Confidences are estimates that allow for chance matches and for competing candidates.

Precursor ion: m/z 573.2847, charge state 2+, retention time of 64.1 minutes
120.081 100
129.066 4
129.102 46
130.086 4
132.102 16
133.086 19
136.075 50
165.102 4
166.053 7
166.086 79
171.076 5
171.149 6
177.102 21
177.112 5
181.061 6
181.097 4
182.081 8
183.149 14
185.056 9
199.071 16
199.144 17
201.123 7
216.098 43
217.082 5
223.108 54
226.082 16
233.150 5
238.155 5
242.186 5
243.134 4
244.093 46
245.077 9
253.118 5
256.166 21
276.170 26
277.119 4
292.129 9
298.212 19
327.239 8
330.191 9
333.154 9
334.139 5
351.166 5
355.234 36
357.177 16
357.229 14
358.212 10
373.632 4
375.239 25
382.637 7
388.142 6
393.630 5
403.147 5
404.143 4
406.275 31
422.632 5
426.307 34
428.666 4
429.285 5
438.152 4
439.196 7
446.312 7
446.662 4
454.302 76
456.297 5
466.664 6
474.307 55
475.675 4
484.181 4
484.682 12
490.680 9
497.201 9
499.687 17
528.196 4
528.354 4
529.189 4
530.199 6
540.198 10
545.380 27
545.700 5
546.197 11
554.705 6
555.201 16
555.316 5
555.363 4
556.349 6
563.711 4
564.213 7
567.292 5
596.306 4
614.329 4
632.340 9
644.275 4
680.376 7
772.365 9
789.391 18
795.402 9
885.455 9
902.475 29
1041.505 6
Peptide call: NELKFYQGF, probability 0.99
Theoretical neutral mass: 1144.5553 Da
Precursor mass error: -0.4 ppm
Explained intensity: 37%
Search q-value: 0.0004
Protein: DNA-dependent protein kinase catalytic subunit (PRKDC, P78527)
Species: Homo sapiens
Neutral mass: 1144.555 Da
Residues whose order the peaks leave open: N1-E2, K4-F5
Fragment annotation: y1 +F (166.086) | y2 +G (223.108) | y3 +Q (351.166) | y6 +KFY (789.391) | y7 +L (902.475) | b2 +NE (244.093) | b3 +L (357.177) | b5 +KF (632.340) | b6 +Y (795.402) | y3-H2O (333.154) | y3-NH3 (334.139) | y4-NH3 (497.201) | y5-NH3 (644.275) | y6-NH3 (772.365) | y7-NH3 (885.455) | b2-H2O (226.082) | b5-H2O (614.329) | a2 (216.098) | internal FYQ (439.196) | internal KFYQ (567.292) | immonium F (120.081) | immonium Y (136.075)

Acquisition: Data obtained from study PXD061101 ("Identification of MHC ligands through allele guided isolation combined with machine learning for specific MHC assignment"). The sample was prepared from Homo sapiens. Experimental condition: strain: LP-1; material: cell line MHC class I immunopeptides; extract: 20% acetonitrile C18 elution. Digestion: none; peptides measured without protease treatment. Mass spectrometer Q Exactive, fragmentation HCD.